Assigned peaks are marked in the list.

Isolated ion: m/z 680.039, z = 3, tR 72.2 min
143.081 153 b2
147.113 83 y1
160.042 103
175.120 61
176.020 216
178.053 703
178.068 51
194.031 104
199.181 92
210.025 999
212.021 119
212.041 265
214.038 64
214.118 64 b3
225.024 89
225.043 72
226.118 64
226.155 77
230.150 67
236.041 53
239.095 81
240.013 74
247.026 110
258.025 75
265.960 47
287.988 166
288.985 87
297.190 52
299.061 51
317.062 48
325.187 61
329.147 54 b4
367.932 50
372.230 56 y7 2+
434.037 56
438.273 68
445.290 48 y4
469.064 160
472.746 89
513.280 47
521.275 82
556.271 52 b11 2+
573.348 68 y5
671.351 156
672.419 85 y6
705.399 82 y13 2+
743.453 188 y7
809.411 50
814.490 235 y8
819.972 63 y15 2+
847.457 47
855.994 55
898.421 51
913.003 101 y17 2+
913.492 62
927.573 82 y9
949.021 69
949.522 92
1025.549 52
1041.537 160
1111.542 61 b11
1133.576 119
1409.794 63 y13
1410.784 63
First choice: AAADATKPEQQLAAVQAARK
Assignment confidence: 99%
Calculated mass: 2037.0967 Da | Intensity explained: 22% | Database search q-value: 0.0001 | From protein: Karyopherin alpha 3 (Kap-alpha3, O76522) | Organism: Drosophila melanogaster

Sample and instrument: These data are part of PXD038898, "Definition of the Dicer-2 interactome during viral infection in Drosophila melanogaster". The sample was sourced from Drosophila melanogaster. Conditions of this sample: material: whole adult flies; extract: anti-GFP immunoprecipitate. Digestion enzyme: trypsin. The spectra were recorded on Q Exactive.